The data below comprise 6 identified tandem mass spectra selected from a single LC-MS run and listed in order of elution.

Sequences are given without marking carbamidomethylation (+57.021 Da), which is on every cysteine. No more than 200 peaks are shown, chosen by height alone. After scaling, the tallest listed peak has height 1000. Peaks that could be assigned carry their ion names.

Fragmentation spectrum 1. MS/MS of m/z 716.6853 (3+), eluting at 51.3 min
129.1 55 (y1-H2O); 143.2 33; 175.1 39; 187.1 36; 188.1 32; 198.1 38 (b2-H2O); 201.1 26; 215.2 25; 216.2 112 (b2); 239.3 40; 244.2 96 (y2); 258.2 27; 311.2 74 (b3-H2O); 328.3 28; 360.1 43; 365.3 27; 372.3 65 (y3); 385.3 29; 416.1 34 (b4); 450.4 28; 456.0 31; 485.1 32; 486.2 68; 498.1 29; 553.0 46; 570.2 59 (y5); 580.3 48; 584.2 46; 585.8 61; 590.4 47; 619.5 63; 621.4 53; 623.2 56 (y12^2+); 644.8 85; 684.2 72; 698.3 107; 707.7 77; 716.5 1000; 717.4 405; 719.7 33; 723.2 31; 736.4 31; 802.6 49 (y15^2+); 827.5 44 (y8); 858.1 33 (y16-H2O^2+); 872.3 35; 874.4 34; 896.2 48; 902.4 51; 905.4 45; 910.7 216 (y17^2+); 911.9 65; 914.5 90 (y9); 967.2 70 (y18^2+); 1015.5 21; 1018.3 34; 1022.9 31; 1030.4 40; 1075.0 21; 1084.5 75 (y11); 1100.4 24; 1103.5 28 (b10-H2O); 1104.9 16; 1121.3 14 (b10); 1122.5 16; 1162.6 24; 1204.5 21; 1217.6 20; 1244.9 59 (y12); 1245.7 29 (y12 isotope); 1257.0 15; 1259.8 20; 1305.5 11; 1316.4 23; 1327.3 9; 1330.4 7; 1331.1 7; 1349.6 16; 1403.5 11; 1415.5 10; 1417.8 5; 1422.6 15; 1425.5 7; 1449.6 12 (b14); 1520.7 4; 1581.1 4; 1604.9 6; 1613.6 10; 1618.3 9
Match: NTISECQACGLSGAEVVKPK, probability 0.99

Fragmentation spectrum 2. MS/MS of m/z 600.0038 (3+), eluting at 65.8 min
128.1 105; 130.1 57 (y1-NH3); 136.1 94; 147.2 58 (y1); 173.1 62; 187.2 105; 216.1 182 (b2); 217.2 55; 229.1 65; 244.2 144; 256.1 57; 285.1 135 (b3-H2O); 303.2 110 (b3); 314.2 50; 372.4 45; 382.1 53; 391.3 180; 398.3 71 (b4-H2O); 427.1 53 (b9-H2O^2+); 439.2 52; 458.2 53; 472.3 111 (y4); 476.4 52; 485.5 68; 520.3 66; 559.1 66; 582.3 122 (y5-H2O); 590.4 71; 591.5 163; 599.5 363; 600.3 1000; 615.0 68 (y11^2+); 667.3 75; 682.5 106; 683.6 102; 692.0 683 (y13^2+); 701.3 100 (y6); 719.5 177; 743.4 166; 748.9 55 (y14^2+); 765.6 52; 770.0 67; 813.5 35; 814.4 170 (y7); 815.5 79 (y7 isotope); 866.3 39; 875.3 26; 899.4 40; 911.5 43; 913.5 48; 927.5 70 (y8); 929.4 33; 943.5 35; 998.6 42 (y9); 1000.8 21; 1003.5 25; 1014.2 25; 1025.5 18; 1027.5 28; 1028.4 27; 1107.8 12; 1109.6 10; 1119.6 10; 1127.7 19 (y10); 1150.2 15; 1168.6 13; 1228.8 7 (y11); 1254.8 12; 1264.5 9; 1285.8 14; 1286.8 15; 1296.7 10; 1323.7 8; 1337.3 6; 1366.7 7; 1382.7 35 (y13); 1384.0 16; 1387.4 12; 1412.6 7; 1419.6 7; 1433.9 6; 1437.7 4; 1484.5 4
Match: SQSIPGTEALLTKPVEK, probability 0.99

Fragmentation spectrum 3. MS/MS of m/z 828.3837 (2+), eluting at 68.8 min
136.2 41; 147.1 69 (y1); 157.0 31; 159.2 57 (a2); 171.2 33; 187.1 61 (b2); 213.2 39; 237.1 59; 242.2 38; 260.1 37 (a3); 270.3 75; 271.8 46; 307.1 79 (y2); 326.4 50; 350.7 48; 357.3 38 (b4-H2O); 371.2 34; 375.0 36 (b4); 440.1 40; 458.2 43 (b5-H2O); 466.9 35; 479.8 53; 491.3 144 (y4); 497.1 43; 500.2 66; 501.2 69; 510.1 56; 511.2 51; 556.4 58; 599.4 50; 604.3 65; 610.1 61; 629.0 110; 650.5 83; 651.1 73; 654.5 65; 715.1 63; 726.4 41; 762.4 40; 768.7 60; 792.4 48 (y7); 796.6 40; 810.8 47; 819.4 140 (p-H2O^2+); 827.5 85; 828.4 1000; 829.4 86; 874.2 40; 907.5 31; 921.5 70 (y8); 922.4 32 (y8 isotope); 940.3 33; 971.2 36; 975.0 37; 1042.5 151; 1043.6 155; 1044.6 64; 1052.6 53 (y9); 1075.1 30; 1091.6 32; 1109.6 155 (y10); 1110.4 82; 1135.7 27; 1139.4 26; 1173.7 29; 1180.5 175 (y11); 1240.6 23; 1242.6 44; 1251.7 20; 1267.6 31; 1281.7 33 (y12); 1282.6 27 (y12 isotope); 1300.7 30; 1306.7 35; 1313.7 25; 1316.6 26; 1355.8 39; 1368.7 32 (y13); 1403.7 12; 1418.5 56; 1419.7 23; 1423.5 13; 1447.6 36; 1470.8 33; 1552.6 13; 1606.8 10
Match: DATSTAGMESTLALCK, probability 0.99

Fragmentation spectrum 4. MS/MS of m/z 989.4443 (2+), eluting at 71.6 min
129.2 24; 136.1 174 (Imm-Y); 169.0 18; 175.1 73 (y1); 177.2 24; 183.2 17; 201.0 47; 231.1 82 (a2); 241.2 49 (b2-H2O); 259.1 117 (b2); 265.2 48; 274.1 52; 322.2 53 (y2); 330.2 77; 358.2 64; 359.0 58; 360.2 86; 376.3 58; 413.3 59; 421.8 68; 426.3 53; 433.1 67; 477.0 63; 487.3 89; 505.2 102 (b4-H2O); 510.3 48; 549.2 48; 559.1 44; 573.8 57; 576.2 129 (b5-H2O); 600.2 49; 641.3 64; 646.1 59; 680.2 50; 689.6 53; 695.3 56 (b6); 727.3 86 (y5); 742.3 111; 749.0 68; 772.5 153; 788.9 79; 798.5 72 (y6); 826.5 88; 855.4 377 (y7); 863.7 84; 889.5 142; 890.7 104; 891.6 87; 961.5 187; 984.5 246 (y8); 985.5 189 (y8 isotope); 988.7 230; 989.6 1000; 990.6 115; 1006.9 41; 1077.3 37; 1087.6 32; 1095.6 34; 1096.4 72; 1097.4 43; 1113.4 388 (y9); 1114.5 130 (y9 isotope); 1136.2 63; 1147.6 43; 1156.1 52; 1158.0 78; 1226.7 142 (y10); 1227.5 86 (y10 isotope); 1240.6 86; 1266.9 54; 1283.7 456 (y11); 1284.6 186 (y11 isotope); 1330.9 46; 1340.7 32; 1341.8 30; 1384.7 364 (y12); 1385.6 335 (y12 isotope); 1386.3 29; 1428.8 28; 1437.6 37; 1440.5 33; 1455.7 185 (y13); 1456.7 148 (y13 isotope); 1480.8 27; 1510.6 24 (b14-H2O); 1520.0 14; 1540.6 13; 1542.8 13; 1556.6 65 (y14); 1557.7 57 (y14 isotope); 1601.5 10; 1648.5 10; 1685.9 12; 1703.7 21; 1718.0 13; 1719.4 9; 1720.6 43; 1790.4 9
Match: EEYTATGLEEGANYQFR, probability 0.99

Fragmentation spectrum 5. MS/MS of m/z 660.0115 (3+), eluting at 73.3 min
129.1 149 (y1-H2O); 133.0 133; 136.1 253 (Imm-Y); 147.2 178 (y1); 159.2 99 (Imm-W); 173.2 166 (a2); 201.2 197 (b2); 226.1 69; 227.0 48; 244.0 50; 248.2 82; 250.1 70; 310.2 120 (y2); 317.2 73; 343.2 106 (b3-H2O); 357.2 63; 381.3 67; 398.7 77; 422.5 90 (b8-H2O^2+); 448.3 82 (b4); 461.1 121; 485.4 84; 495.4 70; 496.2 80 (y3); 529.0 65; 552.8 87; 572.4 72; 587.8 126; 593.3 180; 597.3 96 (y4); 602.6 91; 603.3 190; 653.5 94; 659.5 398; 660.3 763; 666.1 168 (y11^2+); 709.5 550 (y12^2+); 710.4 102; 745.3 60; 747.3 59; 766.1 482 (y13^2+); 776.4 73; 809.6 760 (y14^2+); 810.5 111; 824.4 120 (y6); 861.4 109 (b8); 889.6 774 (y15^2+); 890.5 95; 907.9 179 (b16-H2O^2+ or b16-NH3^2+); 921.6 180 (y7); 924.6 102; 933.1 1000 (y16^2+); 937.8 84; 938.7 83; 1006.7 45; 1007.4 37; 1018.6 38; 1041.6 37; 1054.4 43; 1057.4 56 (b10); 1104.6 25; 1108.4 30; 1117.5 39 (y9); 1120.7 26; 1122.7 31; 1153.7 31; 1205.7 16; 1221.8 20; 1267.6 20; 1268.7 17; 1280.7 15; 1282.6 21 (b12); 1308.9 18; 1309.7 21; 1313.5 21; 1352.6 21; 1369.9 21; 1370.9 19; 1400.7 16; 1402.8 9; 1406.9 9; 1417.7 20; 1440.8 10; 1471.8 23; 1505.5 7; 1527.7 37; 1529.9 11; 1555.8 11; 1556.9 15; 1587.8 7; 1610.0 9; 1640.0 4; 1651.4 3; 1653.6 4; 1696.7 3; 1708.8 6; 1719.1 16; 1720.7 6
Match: LSCSISGRPVPQVTWYK, probability 0.99

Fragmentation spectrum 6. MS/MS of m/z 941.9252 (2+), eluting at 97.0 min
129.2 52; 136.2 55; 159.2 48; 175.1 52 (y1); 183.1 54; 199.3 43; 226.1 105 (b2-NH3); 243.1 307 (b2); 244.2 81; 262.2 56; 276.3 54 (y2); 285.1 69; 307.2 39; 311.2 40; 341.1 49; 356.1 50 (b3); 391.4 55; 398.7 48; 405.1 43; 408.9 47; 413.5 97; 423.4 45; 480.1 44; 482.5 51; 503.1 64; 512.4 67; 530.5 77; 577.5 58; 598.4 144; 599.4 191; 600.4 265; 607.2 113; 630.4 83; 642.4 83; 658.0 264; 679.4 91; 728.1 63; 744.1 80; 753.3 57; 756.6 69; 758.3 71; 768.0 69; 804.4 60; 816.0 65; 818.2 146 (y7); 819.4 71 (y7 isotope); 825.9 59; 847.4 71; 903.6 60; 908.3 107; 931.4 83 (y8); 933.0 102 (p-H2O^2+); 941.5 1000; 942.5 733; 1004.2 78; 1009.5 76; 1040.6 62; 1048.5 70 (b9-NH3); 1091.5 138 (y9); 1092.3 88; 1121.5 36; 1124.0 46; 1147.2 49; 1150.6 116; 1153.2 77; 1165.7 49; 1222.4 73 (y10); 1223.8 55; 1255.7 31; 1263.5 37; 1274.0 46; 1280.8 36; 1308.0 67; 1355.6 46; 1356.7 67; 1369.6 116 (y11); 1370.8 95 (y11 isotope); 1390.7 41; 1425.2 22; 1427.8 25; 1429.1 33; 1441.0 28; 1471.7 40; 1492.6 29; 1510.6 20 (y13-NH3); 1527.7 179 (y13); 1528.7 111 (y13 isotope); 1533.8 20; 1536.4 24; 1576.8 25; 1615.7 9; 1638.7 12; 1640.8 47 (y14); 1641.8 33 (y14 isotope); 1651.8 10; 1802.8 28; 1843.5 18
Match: NQIGTFMCICPPGMTR, probability 0.99

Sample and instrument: Origin (species): Danio rerio. The study characterises extracellular vesicles (exosomes) in zebrafish using CD63-pHluorin as a marker. EVs from cultured zebrafish fibroblasts were profiled first. Then EVs from dissociated 3 dpf embryos expressing CD63-pHluorin in the yolk syncytial layer were enriched by GFP-trap and compared with a background pull-down from non-expressing control embryos. Conditions of this sample: material: extracellular vesicles. Proteins were subjected to digestion with trypsin. Run on LTQ Orbitrap, fragmented with HCD. Fragment masses are of low resolution, good to about 0.5 m/z.